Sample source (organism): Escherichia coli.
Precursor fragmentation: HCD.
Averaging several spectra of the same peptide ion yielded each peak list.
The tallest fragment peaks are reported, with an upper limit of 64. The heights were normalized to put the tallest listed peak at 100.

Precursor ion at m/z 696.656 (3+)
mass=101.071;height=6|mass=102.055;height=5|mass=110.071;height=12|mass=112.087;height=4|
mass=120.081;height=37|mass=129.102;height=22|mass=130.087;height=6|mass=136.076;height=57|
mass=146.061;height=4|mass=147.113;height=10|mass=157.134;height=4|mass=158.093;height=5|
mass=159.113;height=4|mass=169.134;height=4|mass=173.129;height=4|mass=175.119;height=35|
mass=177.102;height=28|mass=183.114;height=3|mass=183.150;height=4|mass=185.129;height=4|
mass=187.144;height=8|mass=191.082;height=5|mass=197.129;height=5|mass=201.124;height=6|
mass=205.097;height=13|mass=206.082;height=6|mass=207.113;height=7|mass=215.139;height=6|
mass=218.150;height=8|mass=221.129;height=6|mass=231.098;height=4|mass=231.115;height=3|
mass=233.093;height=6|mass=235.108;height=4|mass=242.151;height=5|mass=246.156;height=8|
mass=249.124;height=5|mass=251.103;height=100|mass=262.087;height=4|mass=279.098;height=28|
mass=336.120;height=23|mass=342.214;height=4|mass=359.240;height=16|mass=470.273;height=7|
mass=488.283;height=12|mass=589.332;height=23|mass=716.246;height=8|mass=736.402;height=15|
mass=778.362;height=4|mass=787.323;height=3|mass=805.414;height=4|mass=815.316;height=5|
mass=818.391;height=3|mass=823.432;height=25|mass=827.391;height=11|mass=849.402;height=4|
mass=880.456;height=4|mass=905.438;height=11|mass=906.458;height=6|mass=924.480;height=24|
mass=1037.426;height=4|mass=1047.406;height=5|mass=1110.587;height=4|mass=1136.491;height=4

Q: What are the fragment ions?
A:
Imm-E: 102.055
Imm-R-NH3: 112.087
Imm-F: 120.081
Imm-Y: 136.076
LA-CO internal: 157.134
y1-NH3: 158.093
VT-CO internal: 173.129
y1: 175.119
VT-H2O internal: 183.114
LA internal: 185.129
VT internal: 201.124
SF-CO internal: 207.113
FT-CO internal: 221.129
TE internal: 231.098
FT-H2O internal: 231.115
SF internal: 235.108
y2: 246.156
FT internal: 249.124
a2: 251.103
b2: 279.098
b3: 336.120
y3-NH3: 342.214
y3: 359.240
y4-H2O: 470.273
y4: 488.283
y5: 589.332
b7: 716.246
y6: 736.402
a8: 787.323
y7-H2O: 805.414
b8: 815.316
y15-H2O 2+: 818.391
y7: 823.432
y15 2+: 827.391
y17 2+: 905.438
y8: 924.480
b10-H2O: 1047.406
y10: 1110.587

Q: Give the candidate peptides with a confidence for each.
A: DYGVGSDVYSVTSFTELAR, carrying a sodium ion in place of a proton (+21.982 Da) at an undetermined site
Certainty: 99%

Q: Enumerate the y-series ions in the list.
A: y1, y2, y3, y4, y5, y6, y7, y8, y10, y15 and y17.

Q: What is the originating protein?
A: Pyruvate dehydrogenase E1 component (aceE, P0AFG8), residues 749 to 767.

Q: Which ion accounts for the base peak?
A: Ion: a2. m/z: 251.103. Corresponds to the first 2 residues (DY), charge 1+, minus CO.

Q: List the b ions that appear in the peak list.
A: b2, b3, b7 and b8.